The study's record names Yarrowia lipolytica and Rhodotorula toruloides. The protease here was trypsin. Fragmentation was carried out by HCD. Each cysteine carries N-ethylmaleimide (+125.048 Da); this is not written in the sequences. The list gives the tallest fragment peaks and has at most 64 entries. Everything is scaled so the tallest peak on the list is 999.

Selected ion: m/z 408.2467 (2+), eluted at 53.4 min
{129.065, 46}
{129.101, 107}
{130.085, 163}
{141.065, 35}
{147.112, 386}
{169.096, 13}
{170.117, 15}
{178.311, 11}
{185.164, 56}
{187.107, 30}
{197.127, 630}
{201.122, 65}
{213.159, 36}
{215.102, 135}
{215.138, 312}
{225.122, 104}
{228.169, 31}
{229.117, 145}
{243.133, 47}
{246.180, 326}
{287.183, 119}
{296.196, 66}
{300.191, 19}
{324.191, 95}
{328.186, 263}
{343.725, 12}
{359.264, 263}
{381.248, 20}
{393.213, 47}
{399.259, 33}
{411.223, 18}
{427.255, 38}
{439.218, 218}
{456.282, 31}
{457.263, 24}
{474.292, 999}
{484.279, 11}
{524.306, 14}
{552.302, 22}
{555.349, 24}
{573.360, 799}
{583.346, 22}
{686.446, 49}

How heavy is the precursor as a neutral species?
Using (m/z − 1.00728) × 2, the mass is 814.479 Da.

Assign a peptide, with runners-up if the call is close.
  ELVDLVK	0.99

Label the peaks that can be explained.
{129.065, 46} n/a
{129.101, 107} y1-H2O+
{130.085, 163} y1-NH3+
{141.065, 35} n/a
{147.112, 386} y1+
{169.096, 13} n/a
{170.117, 15} n/a
{178.311, 11} n/a
{185.164, 56} int LV-CO
{187.107, 30} int VD-CO
{197.127, 630} n/a
{201.122, 65} int DL-CO
{213.159, 36} int LV
{215.102, 135} int VD
{215.138, 312} a2+
{225.122, 104} b2-H2O+
{228.169, 31} y2-H2O+
{229.117, 145} int DL
{243.133, 47} b2+
{246.180, 326} y2+
{287.183, 119} y5++
{296.196, 66} n/a
{300.191, 19} n/a
{324.191, 95} b3-H2O+
{328.186, 263} int LVD
{343.725, 12} y6++
{359.264, 263} y3+
{381.248, 20} n/a
{393.213, 47} n/a
{399.259, 33} n/a
{411.223, 18} n/a
{427.255, 38} int VDLV
{439.218, 218} b4-H2O+
{456.282, 31} y4-H2O+
{457.263, 24} y4-NH3+
{474.292, 999} y4+
{484.279, 11} n/a
{524.306, 14} n/a
{552.302, 22} b5-H2O+
{555.349, 24} y5-H2O+
{573.360, 799} y5+
{583.346, 22} n/a
{686.446, 49} y6+

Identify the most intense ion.
mz=474.292; ion=y4+; description=the last 4 residues (DLVK), charge 1+

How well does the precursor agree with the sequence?
The error is -1.4 ppm, given a calculated m/z of 408.2473.